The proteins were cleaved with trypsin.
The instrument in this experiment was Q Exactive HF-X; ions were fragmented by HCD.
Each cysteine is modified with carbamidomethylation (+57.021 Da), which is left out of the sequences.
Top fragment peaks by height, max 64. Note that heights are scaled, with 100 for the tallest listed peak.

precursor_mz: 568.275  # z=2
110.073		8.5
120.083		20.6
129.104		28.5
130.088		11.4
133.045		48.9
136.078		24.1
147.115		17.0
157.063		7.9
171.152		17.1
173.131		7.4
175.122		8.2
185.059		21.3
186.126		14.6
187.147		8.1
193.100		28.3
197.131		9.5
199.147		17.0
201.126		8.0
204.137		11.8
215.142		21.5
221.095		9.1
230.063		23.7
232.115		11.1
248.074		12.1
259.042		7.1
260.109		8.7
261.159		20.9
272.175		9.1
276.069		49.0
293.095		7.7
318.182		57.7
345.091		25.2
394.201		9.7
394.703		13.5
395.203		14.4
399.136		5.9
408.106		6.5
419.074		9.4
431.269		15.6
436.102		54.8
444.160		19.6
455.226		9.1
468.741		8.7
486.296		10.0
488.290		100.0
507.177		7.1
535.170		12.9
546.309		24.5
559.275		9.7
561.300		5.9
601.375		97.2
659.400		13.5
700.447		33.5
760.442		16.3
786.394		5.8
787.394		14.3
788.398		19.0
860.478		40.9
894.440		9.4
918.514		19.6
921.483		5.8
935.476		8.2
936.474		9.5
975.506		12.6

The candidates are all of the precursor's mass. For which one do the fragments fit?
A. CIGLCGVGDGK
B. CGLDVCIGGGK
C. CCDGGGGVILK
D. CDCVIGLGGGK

The answer is D.

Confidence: 99%
Fragment assignments: y1 147.12 | y2 204.14 | y3 261.16 | y4 318.18 | y5 431.27 | y6 488.29 | y7 601.38 | y8 700.45 | y9 860.48 | y10 975.51 | b2 276.07 | b3 436.10 | b4 535.17 | y1-H2O 129.10 | y1-NH3 130.09 | y2-H2O 186.13 | a1 133.05 | a2 248.07 | a3 408.11 | a4 507.18 | int(CV-CO) 232.12 | int(CV) 260.11